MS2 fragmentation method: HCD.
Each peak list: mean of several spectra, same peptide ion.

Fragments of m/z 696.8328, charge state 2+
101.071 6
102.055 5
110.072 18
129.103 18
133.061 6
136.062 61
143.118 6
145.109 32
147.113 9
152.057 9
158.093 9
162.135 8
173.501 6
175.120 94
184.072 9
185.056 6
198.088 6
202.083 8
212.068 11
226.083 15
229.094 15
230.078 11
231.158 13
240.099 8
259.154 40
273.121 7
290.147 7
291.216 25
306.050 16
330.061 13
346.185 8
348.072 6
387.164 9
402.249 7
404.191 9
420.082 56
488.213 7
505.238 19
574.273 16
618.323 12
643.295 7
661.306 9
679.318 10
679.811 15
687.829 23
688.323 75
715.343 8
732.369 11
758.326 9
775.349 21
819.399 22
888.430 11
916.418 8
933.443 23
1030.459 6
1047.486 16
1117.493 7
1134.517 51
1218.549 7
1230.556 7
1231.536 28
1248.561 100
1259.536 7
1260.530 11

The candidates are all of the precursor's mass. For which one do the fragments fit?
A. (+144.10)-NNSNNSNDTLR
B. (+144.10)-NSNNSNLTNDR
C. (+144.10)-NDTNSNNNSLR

Answer B: (+144.10)-NSNNSNLTNDR. Matched ions (b and y): 10 for A, 17 for B and 4 for C.

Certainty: 99%
Fragment ions: y1 = 175.12, precursor-NH3^2+ = 688.32, y10 = 1134.52, b1 = 259.15, whole tag = 145.11, precursor-H2O^2+ = 687.83, y8 = 933.44, y7 = 819.40, b6 = 775.35, y4 = 505.24, y9 = 1047.49, b4 = 574.27, internal NN = 229.09, a1 = 231.16, y5 = 618.32, y6 = 732.37, internal ND = 230.08, b7 = 888.43, b5 = 661.31, b6-NH3 = 758.33, y3-NH3 = 387.16, internal SN-H2O = 184.07, y1-NH3 = 158.09, y3 = 404.19, internal SN = 202.08, y8-NH3 = 916.42, b2 = 346.19, y6-NH3 = 715.34, y10-NH3 = 1117.49, y2-NH3 = 273.12, y2 = 290.15, b5-H2O = 643.30, y4-NH3 = 488.21, b10 = 1218.55, y9-NH3 = 1030.46